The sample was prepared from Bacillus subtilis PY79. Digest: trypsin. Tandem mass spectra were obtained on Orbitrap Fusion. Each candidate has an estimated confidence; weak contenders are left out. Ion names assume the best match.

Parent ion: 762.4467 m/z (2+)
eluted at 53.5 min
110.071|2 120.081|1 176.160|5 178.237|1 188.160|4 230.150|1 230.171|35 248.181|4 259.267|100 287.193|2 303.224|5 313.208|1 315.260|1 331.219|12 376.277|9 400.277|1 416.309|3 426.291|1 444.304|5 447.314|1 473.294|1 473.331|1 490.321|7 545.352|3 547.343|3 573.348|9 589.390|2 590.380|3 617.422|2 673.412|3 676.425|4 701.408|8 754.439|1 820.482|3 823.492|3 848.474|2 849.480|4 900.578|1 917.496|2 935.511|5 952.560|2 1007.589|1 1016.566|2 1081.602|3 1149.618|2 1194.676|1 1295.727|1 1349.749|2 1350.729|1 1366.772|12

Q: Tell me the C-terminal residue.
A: K = lysine.

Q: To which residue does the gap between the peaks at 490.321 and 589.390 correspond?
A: For a gap of 99.069, the match is valine (V), with residue mass 99.068.

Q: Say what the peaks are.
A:
imm F	120.08
whole tag	230.17
a1	303.22
b1	331.22
y1	376.28
a2	416.31
b2-H2O	426.29
b2	444.30
y2-NH3	473.29
y2	490.32
a3	545.35
b3	573.35
y3	589.39
a4	673.41
y4	676.43
b4	701.41
a5	820.48
y5	823.49
b5	848.47
b6-H2O	917.50
b6	935.51
b7-H2O	1016.57

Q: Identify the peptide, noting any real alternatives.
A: [TMT6plex]-TIEQFSVNK[TMT6plex] (firm)

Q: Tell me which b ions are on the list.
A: b1, b2, b3, b4, b5 and b6.

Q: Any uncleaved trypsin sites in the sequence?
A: No missed cleavages.

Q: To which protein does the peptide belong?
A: Putative ribosomal RNA large subunit methyltransferase YwbD (ywbD, P39587), residues 259 to 267.